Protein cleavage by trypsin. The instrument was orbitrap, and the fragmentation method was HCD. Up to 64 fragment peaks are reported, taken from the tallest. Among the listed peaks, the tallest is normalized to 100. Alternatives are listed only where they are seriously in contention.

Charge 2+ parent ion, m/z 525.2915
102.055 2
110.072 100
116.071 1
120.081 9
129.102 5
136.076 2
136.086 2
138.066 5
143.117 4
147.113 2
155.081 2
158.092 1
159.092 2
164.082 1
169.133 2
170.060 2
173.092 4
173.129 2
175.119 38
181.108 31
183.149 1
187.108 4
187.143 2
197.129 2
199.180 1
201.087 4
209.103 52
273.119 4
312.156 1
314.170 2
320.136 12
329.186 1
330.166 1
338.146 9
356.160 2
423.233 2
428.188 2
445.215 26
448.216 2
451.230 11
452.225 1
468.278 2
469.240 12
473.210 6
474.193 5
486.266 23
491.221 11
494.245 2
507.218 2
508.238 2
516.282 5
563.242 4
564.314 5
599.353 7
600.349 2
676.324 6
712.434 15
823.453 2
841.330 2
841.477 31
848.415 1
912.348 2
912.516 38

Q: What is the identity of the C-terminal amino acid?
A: R (arginine).

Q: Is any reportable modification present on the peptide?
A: Yes. Modification entry: deamidation on Q3.

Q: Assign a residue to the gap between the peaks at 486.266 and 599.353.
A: The gap comes to 113.087. The residue that fits is leucine or isoleucine (L/I), residue mass 113.084.

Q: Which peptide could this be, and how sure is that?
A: HAQ(deam)LIPVDR
Probability: 99%

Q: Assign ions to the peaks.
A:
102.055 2 ?
110.072 100 imm(H)
116.071 1 ?
120.081 9 ?
129.102 5 ?
136.076 2 ?
136.086 2 ?
138.066 5 ?
143.117 4 ?
147.113 2 ?
155.081 2 ?
158.092 1 y1-17
159.092 2 ?
164.082 1 ?
169.133 2 int PV-28
170.060 2 ?
173.092 4 int AQ(deam)-28
173.129 2 ?
175.119 38 y1
181.108 31 a2
183.149 1 ?
187.108 4 ?
187.143 2 ?
197.129 2 int PV
199.180 1 ?
201.087 4 int AQ(deam)
209.103 52 b2
273.119 4 y2-17
312.156 1 int PVD
314.170 2 int AQ(deam)L
320.136 12 b3-18
329.186 1 ?
330.166 1 ?
338.146 9 b3
356.160 2 ?
423.233 2 a4
428.188 2 ?
445.215 26 ?
448.216 2 ?
451.230 11 b4
452.225 1 ?
468.278 2 ?
469.240 12 y4-17
473.210 6 ?
474.193 5 ?
486.266 23 y4
491.221 11 ?
494.245 2 ?
507.218 2 ?
508.238 2 ?
516.282 5 precursor-18^2
563.242 4 ?
564.314 5 b5
599.353 7 y5
600.349 2 ?
676.324 6 ?
712.434 15 y6
823.453 2 ?
841.330 2 ?
841.477 31 y7
848.415 1 ?
912.348 2 ?
912.516 38 y8

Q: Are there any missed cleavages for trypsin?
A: No site was missed.